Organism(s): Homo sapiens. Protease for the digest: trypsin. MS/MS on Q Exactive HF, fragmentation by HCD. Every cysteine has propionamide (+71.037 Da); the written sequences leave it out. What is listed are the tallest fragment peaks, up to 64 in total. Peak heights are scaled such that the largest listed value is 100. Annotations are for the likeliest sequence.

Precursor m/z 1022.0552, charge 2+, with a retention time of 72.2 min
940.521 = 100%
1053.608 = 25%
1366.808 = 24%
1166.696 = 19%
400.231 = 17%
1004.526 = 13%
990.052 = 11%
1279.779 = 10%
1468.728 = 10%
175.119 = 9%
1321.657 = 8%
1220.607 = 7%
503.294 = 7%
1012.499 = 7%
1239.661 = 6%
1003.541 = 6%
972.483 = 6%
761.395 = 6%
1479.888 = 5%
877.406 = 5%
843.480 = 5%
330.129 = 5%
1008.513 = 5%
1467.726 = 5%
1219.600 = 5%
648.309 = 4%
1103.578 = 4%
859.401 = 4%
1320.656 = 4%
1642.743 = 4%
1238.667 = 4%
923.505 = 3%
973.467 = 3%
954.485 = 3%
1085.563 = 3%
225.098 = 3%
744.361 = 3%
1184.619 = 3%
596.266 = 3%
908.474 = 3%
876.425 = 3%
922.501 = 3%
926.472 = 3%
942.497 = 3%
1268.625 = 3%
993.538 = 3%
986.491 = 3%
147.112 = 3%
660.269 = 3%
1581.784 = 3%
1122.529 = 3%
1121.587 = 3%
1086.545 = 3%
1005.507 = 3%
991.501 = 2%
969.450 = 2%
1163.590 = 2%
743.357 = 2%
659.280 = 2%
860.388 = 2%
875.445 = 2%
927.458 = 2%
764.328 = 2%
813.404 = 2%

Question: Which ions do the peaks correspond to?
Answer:
ion	m/z
y_1	175.119
y_4	503.294
b_7-18	659.280
b_7-17	660.269
b_8	764.328
b_9-18	859.401
b_9-17	860.388
b_9	877.406
y_8-17	923.505
y_8	940.521
b_10-18	972.483
b_10-17	973.467
p-64^2	990.052
y_18^2	993.538
y_9	1053.608
b_11-18	1085.563
b_11-17	1086.545
b_11	1103.578
y_10	1166.696
y_11	1279.779
y_12	1366.808
y_13	1479.888

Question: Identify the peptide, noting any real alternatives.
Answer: GNGTSM[Oxidation]ISLIIPPKDQISR (high)

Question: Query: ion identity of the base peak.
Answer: m/z 940.521 is labelled y_8, which refers to the last 8 residues (PPKDQISR), charge 1+.